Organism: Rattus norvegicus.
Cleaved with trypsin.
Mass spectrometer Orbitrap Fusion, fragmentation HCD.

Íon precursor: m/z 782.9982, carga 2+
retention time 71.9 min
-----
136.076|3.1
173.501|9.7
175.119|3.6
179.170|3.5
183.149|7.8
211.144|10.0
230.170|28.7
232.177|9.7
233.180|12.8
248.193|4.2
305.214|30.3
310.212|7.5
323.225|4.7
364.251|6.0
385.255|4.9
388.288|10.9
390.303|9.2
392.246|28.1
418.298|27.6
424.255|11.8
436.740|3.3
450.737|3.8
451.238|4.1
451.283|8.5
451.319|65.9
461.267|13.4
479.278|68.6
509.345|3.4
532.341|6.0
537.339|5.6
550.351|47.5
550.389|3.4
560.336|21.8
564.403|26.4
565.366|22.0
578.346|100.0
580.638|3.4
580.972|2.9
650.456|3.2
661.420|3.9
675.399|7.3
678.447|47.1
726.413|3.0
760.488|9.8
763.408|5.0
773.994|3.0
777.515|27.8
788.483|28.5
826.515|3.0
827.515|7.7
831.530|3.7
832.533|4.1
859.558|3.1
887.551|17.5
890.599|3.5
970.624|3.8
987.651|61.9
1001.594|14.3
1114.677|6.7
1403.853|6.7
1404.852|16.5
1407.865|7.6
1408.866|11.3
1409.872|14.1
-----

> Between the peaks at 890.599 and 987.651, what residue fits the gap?
A residue mass of 97.053, that of proline (P), matches the observed gap of 97.052.

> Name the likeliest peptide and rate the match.
[TMTpro]-SSVPIVNLK[TMTpro]
Posterior probability: 0.99

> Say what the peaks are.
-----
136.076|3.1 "?"
173.501|9.7 "?"
175.119|3.6 "?"
179.170|3.5 "?"
183.149|7.8 "internal PI-CO"
211.144|10.0 "internal PI"
230.170|28.7 "?"
232.177|9.7 "?"
233.180|12.8 "?"
248.193|4.2 "?"
305.214|30.3 "intact tag"
310.212|7.5 "internal VPI"
323.225|4.7 "?"
364.251|6.0 "a1"
385.255|4.9 "?"
388.288|10.9 "?"
390.303|9.2 "?"
392.246|28.1 "b1"
418.298|27.6 "?"
424.255|11.8 "internal PIVN"
436.740|3.3 "?"
450.737|3.8 "?"
451.238|4.1 "?"
451.283|8.5 "a2"
451.319|65.9 "y1"
461.267|13.4 "b2-H2O"
479.278|68.6 "b2"
509.345|3.4 "?"
532.341|6.0 "?"
537.339|5.6 "internal PIVNL"
550.351|47.5 "a3"
550.389|3.4 "?"
560.336|21.8 "b3-H2O"
564.403|26.4 "y2"
565.366|22.0 "?"
578.346|100.0 "b3"
580.638|3.4 "?"
580.972|2.9 "?"
650.456|3.2 "?"
661.420|3.9 "y3-NH3"
675.399|7.3 "b4"
678.447|47.1 "y3"
726.413|3.0 "?"
760.488|9.8 "y4-NH3"
763.408|5.0 "?"
773.994|3.0 "parent-H2O^2"
777.515|27.8 "y4"
788.483|28.5 "b5"
826.515|3.0 "?"
827.515|7.7 "?"
831.530|3.7 "?"
832.533|4.1 "?"
859.558|3.1 "a6"
887.551|17.5 "b6"
890.599|3.5 "y5"
970.624|3.8 "y6-NH3"
987.651|61.9 "y6"
1001.594|14.3 "b7"
1114.677|6.7 "b8"
1403.853|6.7 "?"
1404.852|16.5 "?"
1407.865|7.6 "?"
1408.866|11.3 "?"
1409.872|14.1 "?"
-----

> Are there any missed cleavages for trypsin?
No site was missed.

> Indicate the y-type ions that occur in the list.
y1, y2, y3, y4, y5 and y6.